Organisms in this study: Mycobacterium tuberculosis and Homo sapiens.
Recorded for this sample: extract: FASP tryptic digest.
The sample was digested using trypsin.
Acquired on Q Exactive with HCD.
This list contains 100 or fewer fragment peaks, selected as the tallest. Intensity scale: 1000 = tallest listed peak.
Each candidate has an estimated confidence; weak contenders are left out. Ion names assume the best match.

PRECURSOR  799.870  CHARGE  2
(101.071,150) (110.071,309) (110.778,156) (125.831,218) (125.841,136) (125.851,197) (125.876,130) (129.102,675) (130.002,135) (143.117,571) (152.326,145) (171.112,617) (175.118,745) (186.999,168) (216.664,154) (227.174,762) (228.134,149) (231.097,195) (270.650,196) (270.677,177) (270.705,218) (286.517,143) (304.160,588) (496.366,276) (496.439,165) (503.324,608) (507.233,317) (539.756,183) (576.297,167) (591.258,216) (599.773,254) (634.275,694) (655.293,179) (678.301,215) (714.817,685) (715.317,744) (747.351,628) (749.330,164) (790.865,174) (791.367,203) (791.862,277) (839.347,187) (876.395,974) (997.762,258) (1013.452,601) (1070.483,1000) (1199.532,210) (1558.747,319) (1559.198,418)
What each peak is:
101.071  imm. Q
110.071  imm. H
143.117  a2
171.112  b2
175.118  y1
231.097  internal TE
304.160  y2
507.233  y8^2+
591.258  y10-17^2+
599.773  y10^2+
634.275  y5
655.293  y11-18^2+
714.817  y12^2+
715.317  y12^2+ isotope
747.351  y6
790.865  prec-18^2+
791.367  prec-17^2+
791.862  prec-17^2+ isotope
876.395  y7
1013.452  y8
1070.483  y9
Possible identities:
1. AVTEQGHELSNEER	0.99
Elemental formula: C64H103N21O27
Calculated monoisotopic mass: 1597.7332 Da
Bond coverage: 9 of 13
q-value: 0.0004
Protein: 14-3-3 protein beta/alpha (YWHAB, P31946)
Measured neutral mass: 1597.725 Da